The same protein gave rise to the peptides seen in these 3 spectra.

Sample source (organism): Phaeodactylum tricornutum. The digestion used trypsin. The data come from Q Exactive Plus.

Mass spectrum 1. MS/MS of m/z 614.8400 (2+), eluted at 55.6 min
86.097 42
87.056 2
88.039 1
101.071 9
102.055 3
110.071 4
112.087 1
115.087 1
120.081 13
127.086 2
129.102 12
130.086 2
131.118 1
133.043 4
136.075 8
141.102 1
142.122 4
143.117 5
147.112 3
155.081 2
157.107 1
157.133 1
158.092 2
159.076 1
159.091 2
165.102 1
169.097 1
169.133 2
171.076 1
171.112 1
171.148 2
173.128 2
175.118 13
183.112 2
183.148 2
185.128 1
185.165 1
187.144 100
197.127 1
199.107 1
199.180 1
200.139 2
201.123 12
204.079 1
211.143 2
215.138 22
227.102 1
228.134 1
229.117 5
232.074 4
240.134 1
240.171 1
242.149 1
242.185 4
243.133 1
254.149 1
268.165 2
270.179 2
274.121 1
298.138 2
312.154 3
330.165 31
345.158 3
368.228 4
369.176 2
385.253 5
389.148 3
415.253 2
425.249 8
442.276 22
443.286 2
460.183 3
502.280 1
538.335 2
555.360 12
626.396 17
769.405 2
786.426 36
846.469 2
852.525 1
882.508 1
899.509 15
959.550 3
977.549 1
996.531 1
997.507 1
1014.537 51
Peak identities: 86.097 [imm L/I], 88.039 [imm D], 112.087 [imm R-NH3], 127.086 [internal GP-CO], 133.043 [imm C(cam)], 143.117 [internal IG-CO], 155.081 [internal GP], 157.107 [y1-H2O], 157.133 [internal AI-CO], 158.092 [y1-NH3], 171.112 [internal IG], 175.118 [y1], 183.148 [internal PL-CO], 185.128 [internal AI], 187.144 [a2], 197.127 [b2-H2O], 201.123 [internal ID-CO], 204.079 [internal C[Carbamidomethyl]A-CO], 211.143 [internal PL], 215.138 [b2], 229.117 [internal ID], 232.074 [internal C[Carbamidomethyl]A], 242.149 [internal AIG], 268.165 [internal IGP], 274.121 [internal IC[Carbamidomethyl]], 312.154 [b3-H2O], 330.165 [b3], 345.158 [internal IC[Carbamidomethyl]A], 368.228 [y3-NH3], 385.253 [y3], 389.148 [internal DIC[Carbamidomethyl]], 425.249 [y4-NH3], 442.276 [y4], 460.183 [internal DIC[Carbamidomethyl]A], 538.335 [y5-NH3], 555.360 [y5], 626.396 [y6], 786.426 [y7], 899.509 [y8], 996.531 [y9-H2O], 997.507 [y9-NH3], 1014.537 [y9]
Likeliest peptide: TIDIC[Carbamidomethyl]AIGPLR (confidence 99%)

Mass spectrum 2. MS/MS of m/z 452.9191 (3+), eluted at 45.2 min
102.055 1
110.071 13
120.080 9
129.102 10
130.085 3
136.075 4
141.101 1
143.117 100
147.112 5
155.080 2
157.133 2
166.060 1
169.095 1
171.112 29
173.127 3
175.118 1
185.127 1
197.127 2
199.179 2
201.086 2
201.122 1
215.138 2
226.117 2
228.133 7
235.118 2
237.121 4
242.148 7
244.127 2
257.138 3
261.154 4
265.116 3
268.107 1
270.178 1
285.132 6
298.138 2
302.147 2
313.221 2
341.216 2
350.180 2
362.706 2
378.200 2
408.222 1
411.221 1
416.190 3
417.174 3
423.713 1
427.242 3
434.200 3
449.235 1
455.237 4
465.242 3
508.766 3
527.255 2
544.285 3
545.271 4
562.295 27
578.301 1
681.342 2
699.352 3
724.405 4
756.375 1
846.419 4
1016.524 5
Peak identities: 110.071 [imm H], 120.080 [imm F], 129.102 [y1-H2O], 130.085 [y1-NH3], 143.117 [a2], 147.112 [y1], 155.080 [internal PG], 157.133 [internal IA-CO], 171.112 [b2], 185.127 [internal IA], 228.133 [internal AVG], 235.118 [internal HP], 242.148 [b3], 244.127 [y2-NH3], 257.138 [internal FH-CO], 261.154 [y2], 270.178 [internal VGI], 285.132 [internal FH], 302.147 [internal PGF], 313.221 [a4], 341.216 [b4], 350.180 [y6++], 408.222 [y3], 416.190 [internal PGFN], 423.713 [y7++], 455.237 [internal GIFH], 465.242 [y4], 508.766 [y9++], 545.271 [y5-NH3], 562.295 [y5], 699.352 [y6], 846.419 [y7], 1016.524 [y9]
Likeliest peptide: GIAVGIFHPGFNK (confidence 99%)

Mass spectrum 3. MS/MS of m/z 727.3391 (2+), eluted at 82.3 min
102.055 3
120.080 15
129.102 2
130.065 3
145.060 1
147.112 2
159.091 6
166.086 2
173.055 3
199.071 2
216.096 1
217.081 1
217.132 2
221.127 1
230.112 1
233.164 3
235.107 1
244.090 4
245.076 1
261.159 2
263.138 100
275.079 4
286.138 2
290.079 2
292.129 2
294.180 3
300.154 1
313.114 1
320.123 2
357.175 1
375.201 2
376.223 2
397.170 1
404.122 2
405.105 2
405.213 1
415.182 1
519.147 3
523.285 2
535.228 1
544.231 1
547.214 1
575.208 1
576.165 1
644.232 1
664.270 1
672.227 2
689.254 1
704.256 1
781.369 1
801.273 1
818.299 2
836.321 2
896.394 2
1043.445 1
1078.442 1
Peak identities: 102.055 [imm E], 120.080 [imm F], 145.060 [internal DG-CO], 166.086 [y1], 173.055 [internal DG], 217.081 [internal ED-CO], 233.164 [a2], 245.076 [internal ED], 261.159 [b2], 263.138 [y2], 275.079 [internal NC[Carbamidomethyl]], 286.138 [internal DGL], 290.079 [internal C[Carbamidomethyl]E], 300.154 [internal GLE], 375.201 [b3], 376.223 [y3], 404.122 [internal NC[Carbamidomethyl]E], 405.105 [internal C[Carbamidomethyl]ED], 415.182 [internal EDGL], 519.147 [internal NC[Carbamidomethyl]ED], 535.228 [b4], 664.270 [b5], 836.321 [b7], 1078.442 [b9]
Likeliest peptide: FINC[Carbamidomethyl]EDGLEIPF (confidence 99%)

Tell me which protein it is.
Short-chain dehydrogenase (PTTT1_LOCUS43901, A0A8J9SCX4).

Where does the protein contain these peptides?
TIDICAIGPLR (26-36), GIAVGIFHPGFNK (100-112), FINCEDGLEIPF (153-164).

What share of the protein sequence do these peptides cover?
36 of 164 residues; coverage 22%.